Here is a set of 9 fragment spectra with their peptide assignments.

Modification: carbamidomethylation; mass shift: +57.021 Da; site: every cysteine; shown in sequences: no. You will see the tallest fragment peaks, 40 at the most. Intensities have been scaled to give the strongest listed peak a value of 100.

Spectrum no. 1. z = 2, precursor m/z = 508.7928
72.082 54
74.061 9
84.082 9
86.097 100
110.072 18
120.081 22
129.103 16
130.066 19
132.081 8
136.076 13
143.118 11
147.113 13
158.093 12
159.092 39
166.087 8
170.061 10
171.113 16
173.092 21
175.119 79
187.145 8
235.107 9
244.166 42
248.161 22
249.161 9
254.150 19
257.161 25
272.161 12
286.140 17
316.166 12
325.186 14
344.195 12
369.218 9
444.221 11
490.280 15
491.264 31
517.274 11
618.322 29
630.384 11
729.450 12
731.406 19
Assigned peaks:
147.113: y1
244.166: y2
630.384: y6
729.450: y7
129.103: y1-H2O
72.082: V immonium
74.061: T immonium
84.082: K-NH3 immonium
159.092: W immonium
Sequence: WTVVTSVPK, probability 99%

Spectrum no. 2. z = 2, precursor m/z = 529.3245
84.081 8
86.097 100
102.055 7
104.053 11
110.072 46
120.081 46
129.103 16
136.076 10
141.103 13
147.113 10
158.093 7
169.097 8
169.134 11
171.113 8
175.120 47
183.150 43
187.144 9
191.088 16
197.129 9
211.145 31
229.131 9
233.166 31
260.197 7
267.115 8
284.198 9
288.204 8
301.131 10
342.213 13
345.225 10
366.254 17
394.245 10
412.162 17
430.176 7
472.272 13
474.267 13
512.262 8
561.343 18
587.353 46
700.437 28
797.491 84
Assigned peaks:
175.120: y1
288.204: y2
345.225: y3
474.267: y4
587.353: y5
700.437: y6
797.491: y7
158.093: y1-NH3
342.213: y6-NH3(2+)
233.166: a2
171.113: GI internal
183.150: LP-CO internal
211.145: LP internal
86.097: L/I immonium
102.055: E immonium
120.081: F immonium
Sequence: FLPLIEGIR, probability 99%

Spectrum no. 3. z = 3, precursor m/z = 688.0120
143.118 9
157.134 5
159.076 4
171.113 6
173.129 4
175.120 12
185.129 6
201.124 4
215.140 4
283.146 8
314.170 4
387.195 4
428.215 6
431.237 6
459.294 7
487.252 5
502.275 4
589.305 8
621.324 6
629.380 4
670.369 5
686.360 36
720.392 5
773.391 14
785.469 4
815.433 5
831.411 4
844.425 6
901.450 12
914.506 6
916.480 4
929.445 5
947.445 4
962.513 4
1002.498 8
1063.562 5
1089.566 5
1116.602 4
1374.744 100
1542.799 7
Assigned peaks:
175.120: y1
431.237: y5
502.275: y6
589.305: y7
686.360: y8
773.391: y9
387.195: y9(2+)
844.425: y10
901.450: y11
1002.498: y12
185.129: b2
947.445: b9
929.445: b9-H2O
157.134: a2
Sequence: ALIEM[Oxidation]TNASLTGASPSAGGAAR, probability 99%

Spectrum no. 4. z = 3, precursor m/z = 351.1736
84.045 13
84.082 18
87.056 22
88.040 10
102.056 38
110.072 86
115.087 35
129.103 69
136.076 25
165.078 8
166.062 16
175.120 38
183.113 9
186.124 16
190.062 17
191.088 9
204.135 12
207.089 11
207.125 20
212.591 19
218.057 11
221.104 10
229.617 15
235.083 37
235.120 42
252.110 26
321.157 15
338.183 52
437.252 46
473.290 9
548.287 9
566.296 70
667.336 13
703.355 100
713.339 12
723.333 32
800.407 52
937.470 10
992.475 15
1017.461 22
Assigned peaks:
175.120: y1
338.183: y2
437.252: y3
566.296: y4
703.355: y5
800.407: y6
937.470: y7
252.110: b2
321.157: y2-NH3
548.287: y4-H2O
235.083: b2-NH3
87.056: a1
207.125: HP-CO internal
235.120: HP internal
84.045: E-H2O immonium
102.056: E immonium
110.072: H immonium
136.076: Y immonium
Sequence: NHPHEVYR, probability 99%

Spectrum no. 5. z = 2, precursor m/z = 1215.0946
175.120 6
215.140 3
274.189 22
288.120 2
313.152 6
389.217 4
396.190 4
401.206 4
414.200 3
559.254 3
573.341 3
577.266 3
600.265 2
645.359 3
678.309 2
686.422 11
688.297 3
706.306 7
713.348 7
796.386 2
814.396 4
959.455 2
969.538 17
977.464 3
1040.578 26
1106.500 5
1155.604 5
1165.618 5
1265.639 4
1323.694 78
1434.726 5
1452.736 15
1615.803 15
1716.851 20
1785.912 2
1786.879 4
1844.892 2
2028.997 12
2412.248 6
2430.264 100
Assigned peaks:
175.120: y1
274.189: y2
389.217: y3
573.341: y5
686.422: y6
969.538: y9
1040.578: y10
1155.604: y11
1323.694: y13
1452.736: y14
1615.803: y15
1716.851: y16
1844.892: y18
2028.997: y20
215.140: b2
401.206: b4
713.348: b8
814.396: b9
977.464: b10
1106.500: b11
1434.726: y14-H2O
796.386: b9-H2O
959.455: b10-H2O
288.120: TAD internal
313.152: PSGA internal
414.200: PSGAT internal
577.266: PSGATY internal
Sequence: LTADPSGATYEPADAPADLALDVR, probability 99%

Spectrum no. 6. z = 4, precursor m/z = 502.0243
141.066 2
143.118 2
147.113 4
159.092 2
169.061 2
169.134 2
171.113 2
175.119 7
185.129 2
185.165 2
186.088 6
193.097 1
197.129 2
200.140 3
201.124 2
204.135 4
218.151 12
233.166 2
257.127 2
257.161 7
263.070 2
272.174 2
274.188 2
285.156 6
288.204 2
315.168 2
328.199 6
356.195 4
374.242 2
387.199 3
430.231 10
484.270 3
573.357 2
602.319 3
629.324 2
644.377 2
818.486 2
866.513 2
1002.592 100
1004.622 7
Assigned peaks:
147.113: y1
204.135: y2
430.231: y4
602.319: y6
484.270: y19(4+)
186.088: b2
285.156: b3
866.513: b9
315.168: y3-H2O
169.061: b2-NH3
257.161: a3
Sequence: ANVTKPVVGYVAGFTAPEGK, probability 90%

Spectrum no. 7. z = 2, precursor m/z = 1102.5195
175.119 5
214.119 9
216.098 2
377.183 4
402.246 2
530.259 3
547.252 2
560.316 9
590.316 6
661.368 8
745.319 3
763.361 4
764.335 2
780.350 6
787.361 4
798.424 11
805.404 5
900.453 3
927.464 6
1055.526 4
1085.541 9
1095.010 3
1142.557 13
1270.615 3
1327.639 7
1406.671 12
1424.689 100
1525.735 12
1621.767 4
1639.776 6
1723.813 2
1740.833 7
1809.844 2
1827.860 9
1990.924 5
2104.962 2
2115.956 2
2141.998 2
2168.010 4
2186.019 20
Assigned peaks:
175.119: y1
402.246: y3
560.316: y5
661.368: y6
798.424: y7
927.464: y8
1055.526: y9
1142.557: y10
1270.615: y11
1327.639: y12
1424.689: y13
1525.735: y14
1639.776: y15
1740.833: y16
1827.860: y17
1990.924: y18
2104.962: y19
214.119: b2
377.183: b3
780.350: b7
1406.671: y13-H2O
1621.767: y15-H2O
1723.813: y16-NH3
1809.844: y17-H2O
547.252: b5-H2O
216.098: TN internal
Sequence: VNYSTNTPGQSQEHTGTQVR, probability 99%

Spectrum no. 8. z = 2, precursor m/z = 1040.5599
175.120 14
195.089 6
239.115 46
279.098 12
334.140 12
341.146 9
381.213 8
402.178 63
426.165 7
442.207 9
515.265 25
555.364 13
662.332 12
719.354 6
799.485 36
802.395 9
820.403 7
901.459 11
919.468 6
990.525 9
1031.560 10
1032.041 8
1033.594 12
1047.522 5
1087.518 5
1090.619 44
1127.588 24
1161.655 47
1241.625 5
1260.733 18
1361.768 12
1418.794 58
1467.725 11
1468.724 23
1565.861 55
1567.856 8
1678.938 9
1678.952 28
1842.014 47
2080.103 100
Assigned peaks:
175.120: y1
555.364: y5
799.485: y7
1033.594: y9
1090.619: y10
1161.655: y11
1260.733: y12
1361.768: y13
1418.794: y14
1565.861: y15
1678.938: y16
1842.014: y17
239.115: b2
402.178: b3
515.265: b4
662.332: b5
719.354: b6
820.403: b7
919.468: b8
1047.522: b10
802.395: b7-H2O
901.459: b8-H2O
1031.560: p-H2O(2+)
1032.041: p-NH3(2+)
Sequence: THYLFGTVAGPHPFPALVR, probability 99%

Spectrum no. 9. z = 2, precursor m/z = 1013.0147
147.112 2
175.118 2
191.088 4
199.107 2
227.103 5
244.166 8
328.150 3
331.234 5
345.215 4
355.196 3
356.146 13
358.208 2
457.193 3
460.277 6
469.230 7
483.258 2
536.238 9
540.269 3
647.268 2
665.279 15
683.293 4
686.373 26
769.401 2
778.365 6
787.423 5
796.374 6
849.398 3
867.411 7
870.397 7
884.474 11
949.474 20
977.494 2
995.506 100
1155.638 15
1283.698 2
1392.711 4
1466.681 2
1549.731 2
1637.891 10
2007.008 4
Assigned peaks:
147.112: y1
244.166: y2
345.215: y3
1155.638: y11
1283.698: y12
1637.891: y15
870.397: b9
1466.681: b15
1549.731: b16-H2O
Sequence: GGGTDPEKQPSQANVTITPK, probability 90%

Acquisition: The sample material stems from Streptomyces rimosus subsp. rimosus. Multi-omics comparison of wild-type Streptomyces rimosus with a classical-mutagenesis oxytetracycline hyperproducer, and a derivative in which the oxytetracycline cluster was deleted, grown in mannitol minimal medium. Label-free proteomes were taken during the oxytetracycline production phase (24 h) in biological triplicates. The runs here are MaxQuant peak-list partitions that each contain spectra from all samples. Digested with trypsin. What were the spectra measured on? Q Exactive HF. Where isotope peaks gave a fragment's charge, it was converted to its singly charged m/z.